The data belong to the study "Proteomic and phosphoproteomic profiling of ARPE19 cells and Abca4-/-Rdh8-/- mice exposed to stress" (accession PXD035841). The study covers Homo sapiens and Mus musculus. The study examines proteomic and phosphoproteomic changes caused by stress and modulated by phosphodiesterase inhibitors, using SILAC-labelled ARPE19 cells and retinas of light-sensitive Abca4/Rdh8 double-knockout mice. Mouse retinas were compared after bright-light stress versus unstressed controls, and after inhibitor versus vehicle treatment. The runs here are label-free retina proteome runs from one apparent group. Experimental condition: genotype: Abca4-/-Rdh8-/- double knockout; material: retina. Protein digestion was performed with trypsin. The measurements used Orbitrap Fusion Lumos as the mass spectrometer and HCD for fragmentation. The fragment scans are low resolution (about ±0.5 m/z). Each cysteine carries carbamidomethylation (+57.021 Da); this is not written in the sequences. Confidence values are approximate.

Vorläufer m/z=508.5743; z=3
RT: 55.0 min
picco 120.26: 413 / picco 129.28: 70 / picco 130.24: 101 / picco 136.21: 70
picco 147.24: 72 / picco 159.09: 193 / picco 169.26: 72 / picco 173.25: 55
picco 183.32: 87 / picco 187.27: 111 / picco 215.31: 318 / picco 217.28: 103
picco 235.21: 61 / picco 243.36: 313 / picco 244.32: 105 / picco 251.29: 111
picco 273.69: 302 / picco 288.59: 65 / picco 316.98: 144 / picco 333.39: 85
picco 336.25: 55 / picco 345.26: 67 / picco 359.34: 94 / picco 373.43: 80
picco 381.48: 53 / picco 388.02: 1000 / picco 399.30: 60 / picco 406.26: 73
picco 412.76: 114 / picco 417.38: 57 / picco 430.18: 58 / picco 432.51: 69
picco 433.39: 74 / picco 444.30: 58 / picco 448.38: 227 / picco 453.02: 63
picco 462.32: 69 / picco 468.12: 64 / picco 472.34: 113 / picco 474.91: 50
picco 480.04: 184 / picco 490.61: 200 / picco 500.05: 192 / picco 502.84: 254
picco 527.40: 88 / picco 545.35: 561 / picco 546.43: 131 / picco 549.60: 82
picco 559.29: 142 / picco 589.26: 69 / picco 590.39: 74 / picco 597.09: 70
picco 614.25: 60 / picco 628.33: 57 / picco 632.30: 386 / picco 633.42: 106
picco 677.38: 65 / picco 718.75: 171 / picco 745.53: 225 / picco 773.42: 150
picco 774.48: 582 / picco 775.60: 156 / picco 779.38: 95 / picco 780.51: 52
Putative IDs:
  EQDLKMM(ox)EQDLK [likely]
  EQDLKM(ox)MEQDLK [unlikely]
Measured neutral mass: 1522.701 Da
Peaks accounted for (best match):
y5 632.30
b6 745.53
y5 iso1 633.42
y6 779.38
y1 147.24
a3 345.26
b4-H2O 468.12
y6 iso1 780.51